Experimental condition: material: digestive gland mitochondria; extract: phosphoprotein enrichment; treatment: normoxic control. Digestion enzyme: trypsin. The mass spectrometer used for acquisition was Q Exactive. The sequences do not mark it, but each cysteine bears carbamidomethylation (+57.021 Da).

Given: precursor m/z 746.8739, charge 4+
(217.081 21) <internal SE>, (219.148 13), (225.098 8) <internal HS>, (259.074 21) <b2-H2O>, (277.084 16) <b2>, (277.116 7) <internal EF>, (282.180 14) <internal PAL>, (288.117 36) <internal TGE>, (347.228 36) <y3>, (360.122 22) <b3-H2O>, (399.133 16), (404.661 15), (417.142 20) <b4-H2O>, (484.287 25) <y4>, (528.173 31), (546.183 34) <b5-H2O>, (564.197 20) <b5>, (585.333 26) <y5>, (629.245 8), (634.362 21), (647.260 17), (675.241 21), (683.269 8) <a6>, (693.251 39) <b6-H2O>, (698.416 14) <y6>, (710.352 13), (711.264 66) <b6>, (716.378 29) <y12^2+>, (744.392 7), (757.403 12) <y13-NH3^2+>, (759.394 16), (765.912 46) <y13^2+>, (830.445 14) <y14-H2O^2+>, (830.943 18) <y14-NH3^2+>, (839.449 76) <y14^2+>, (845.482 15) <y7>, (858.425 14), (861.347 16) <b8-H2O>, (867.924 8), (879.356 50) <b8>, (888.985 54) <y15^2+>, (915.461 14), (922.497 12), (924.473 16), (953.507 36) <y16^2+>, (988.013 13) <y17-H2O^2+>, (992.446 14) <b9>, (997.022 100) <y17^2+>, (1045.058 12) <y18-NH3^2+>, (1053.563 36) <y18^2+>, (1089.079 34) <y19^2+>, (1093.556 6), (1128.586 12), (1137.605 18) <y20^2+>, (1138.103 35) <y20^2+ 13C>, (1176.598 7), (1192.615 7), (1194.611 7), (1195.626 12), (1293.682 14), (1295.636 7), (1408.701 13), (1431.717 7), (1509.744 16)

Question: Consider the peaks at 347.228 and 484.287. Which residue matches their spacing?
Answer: Measured gap 137.059 versus residue mass 137.059: a match to histidine (H).

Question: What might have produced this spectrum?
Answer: EM[Oxidation]TGEFPALSEVFVSERDVFLTHSLK
Certainty: almost certain, 99%

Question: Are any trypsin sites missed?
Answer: Yes, 1: after R17.